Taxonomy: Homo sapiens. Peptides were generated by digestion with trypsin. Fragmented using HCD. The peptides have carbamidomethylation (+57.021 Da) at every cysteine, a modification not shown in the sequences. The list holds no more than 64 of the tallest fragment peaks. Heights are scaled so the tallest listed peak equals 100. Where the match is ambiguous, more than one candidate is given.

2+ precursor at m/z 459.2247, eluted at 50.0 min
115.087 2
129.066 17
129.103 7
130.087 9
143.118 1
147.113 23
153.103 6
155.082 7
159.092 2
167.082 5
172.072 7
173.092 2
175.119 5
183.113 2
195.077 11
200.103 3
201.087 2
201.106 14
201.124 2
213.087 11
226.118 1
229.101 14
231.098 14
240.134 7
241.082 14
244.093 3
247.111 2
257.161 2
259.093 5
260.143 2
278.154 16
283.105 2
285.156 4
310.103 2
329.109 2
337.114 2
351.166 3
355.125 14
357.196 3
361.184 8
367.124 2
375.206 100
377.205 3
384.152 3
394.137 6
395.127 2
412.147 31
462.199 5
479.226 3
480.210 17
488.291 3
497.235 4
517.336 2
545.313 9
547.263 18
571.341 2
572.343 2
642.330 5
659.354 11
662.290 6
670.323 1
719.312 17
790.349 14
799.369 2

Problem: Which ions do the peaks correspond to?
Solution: y1-H2O (129.10); y1-NH3 (130.09); y1 (147.11); int(NG) (172.07); int(PM-CO) (201.11); int(PM) (229.10); a2 (231.10); b2-H2O (241.08); int(EN) (244.09); b2 (259.09); y2-H2O (260.14); y2 (278.15); int(NGI) (285.16); b3-H2O (355.13); y3-H2O (357.20); y3 (375.21); b4-H2O (412.15); y4 (488.29); y5 (545.31); y6-NH3 (642.33); y6 (659.35)

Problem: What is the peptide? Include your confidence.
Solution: EENGIPMK
Probability: 99%

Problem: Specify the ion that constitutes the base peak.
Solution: m/z 375.206 represents y3, namely the last 3 residues (PMK), charge 1+.

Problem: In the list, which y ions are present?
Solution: y1, y2, y3, y4, y5 and y6.

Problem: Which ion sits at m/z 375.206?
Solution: The peak at m/z 375.206 belongs to y3, i.e. the last 3 residues (PMK), charge 1+.